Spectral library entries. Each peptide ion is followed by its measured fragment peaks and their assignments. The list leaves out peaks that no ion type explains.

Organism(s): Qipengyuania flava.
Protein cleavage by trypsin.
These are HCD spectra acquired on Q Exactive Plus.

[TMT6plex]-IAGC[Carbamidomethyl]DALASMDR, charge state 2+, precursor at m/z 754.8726
- 112.087; 7 (immonium R-NH3)
- 158.092; 8 (y(1)-NH3)
- 175.119; 65 (y(1))
- 230.170; 100 (tag ion)
- 273.120; 7 (y(2)-NH3)
- 315.258; 26 (a(1))
- 343.253; 30 (b(1))
- 414.289; 12 (b(2))
- 746.368; 41 (b(5))
- 763.374; 45 (y(7))
- 817.405; 25 (b(6))
- 930.494; 9 (b(7))
- 1001.524; 8 (b(8))
- 1095.456; 13 (y(10))
- 1166.491; 31 (y(11))
ID confidence: 0.99

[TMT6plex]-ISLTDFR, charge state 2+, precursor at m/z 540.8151
- 112.087; 6 (immonium R-NH3)
- 120.081; 38 (immonium F)
- 158.092; 9 (y(1)-NH3)
- 175.119; 22 (y(1))
- 201.123; 3 (internal SL)
- 217.081; 4 (internal TD)
- 230.170; 45 (tag ion)
- 305.159; 7 (y(2)-NH3)
- 315.257; 9 (a(1))
- 322.186; 100 (y(2))
- 343.253; 11 (b(1))
- 430.283; 9 (b(2))
- 543.372; 7 (b(3))
- 759.443; 49 (b(5))
ID confidence: 0.98